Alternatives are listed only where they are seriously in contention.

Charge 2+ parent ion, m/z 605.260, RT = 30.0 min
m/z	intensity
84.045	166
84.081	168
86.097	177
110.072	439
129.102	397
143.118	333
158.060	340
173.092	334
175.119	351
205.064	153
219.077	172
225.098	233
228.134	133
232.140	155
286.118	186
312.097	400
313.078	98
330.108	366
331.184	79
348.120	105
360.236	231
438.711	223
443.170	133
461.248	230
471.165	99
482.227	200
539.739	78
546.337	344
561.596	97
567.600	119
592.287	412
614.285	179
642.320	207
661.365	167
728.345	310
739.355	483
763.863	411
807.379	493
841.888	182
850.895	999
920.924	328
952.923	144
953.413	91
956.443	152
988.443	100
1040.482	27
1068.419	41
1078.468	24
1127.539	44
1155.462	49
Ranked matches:
* MDSHFMGAASR [very high]
PTMs: none; Elemental formula: C49H76N16O16S2; Theoretical neutral mass: 1208.5067 Da; Explained intensity: 25%; Protein match: Methylcytosine dioxygenase TET2 (Tet2, Q4JK59); Residues: 1654-1664; Measured neutral mass: 1208.505 Da; Residues the ladder does not order: G7-S10
Assigned peaks: 110.072 [H immonium]; 175.119 [y1]; 219.077 [a2]; 438.711 [y8^2+]; 443.170 [a4]; 461.248 [y5]; 471.165 [b4]; 482.227 [y9^2+]; 539.739 [y10^2+]; 592.287 [y6]; 739.355 [y7]; 1078.468 [y10]

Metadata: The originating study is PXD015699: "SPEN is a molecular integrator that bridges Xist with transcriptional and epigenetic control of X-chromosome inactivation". The sample material stems from Mus musculus. Recorded for this sample: material: nuclear extract; extract: GFP-trap immunoprecipitate. Digestion of the proteins employed trypsin. MS instrument: Q Exactive HF-X | fragmentation: HCD.